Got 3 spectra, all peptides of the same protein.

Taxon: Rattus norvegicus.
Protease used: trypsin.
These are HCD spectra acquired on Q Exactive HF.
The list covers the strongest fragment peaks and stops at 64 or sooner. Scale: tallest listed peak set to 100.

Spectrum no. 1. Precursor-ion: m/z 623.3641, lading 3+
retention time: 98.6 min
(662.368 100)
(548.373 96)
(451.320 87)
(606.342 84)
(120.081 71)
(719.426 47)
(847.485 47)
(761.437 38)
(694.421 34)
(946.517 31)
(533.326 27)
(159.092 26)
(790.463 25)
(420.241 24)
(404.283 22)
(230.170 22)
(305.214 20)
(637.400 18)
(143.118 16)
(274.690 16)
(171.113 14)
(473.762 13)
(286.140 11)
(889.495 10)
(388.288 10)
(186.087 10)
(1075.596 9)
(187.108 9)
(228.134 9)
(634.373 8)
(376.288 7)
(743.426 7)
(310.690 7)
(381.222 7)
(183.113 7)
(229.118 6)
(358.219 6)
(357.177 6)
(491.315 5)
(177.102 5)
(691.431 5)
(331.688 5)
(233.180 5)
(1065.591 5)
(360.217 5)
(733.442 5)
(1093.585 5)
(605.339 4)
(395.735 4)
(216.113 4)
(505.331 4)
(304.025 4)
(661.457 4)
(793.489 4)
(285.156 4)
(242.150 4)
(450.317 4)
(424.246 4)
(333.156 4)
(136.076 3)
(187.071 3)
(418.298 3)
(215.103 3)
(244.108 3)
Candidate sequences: {"[TMTpro]-VSDLAGLDVGWK[TMTpro]": 0.99}
Peak assignments: 159.092 = immonium W | 242.150 = internal LAG | 286.140 = internal GLD | 305.214 = cleaved tag | 310.690 = y2-NH3²⁺ | 357.177 = internal DLAG | 376.288 = a1 | 404.283 = b1 | 451.320 = y1 | 491.315 = b2 | 606.342 = b3 | 637.400 = y2 | 691.431 = a4 | 694.421 = y3 | 719.426 = b4 | 790.463 = b5 | 793.489 = y4 | 847.485 = b6 | 1075.596 = b8
Likely also present: [TMTpro]-DIEVQGFLIPK[TMTpro], 3+, precursor 623.04. Ions: 533.326 = b2 | 548.373 = y2 | 661.457 = y3 | 662.368 = b3 | 761.437 = b4 | 889.495 = b5 | 946.517 = b6 | 1093.585 = b7

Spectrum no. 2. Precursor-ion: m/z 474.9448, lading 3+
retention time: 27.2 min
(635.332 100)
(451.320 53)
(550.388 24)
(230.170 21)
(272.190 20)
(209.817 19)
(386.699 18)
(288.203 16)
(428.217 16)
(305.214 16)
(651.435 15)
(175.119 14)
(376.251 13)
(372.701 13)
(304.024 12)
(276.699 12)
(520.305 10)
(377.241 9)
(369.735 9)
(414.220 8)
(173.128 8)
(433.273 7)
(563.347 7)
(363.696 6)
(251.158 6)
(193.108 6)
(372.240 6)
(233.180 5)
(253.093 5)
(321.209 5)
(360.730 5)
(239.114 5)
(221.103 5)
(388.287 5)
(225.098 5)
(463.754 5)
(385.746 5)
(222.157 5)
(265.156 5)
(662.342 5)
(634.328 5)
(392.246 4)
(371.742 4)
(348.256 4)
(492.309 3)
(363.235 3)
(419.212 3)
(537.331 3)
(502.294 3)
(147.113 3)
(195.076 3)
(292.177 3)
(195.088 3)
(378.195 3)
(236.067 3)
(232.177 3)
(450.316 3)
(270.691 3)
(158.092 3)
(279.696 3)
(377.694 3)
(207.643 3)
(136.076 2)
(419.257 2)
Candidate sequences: {"[TMTpro]-AGSDHTVK[TMTpro]": 0.99}
Peak assignments: 221.103 = internal HT-H2O | 225.098 = internal DH-CO | 239.114 = internal HT | 253.093 = internal DH | 305.214 = cleaved tag | 348.256 = a1 | 376.251 = b1 | 377.694 = b5-H2O²⁺ | 385.746 = y4-H2O²⁺ | 386.699 = b5²⁺ | 428.217 = b6-H2O²⁺ | 433.273 = b2 | 451.320 = y1 | 492.309 = a3 | 502.294 = b3-H2O | 520.305 = b3 | 550.388 = y2 | 635.332 = b4 | 651.435 = y3

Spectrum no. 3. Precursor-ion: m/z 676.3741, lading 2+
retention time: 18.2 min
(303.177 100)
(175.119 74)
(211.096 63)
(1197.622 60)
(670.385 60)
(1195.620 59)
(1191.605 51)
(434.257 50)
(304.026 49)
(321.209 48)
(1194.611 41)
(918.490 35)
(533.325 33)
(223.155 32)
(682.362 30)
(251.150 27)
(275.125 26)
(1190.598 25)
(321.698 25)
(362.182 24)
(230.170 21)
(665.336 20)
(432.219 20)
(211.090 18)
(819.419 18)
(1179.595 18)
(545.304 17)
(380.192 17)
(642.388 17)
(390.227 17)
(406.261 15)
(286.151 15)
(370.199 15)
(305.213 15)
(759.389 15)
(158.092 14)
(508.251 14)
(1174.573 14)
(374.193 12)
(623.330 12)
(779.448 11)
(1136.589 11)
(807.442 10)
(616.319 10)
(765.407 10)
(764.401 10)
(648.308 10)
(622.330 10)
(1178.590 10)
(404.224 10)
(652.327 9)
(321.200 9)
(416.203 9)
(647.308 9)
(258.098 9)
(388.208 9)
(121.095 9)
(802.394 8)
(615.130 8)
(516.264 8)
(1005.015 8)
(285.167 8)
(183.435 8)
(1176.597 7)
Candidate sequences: {"[TMTpro]-EVHHIEQR": 0.99}
Peak assignments: 158.092 = y1-NH3 | 175.119 = y1 | 285.167 = y2-H2O | 286.151 = y2-NH3 | 303.177 = y2 | 305.213 = cleaved tag | 362.182 = internal HIE-H2O | 374.193 = internal VHH | 380.192 = internal HIE | 388.208 = internal HHI | 404.224 = b4²⁺ | 406.261 = a1 | 432.219 = y3 | 434.257 = b1 | 508.251 = internal HIEQ | 533.325 = b2 | 545.304 = y4 | 642.388 = a3 | 665.336 = y5-NH3 | 670.385 = b3 | 682.362 = y5 | 779.448 = a4 | 802.394 = y6-NH3 | 807.442 = b4 | 819.419 = y6 | 918.490 = y7

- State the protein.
  Peroxisomal bifunctional enzyme (Ehhadh, P07896).

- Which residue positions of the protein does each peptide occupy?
  AGSDHTVK (39-46), VSDLAGLDVGWK (520-531), EVHHIEQR (604-611).

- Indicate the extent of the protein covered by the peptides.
  covered=28; length=722 residues; coverage=4%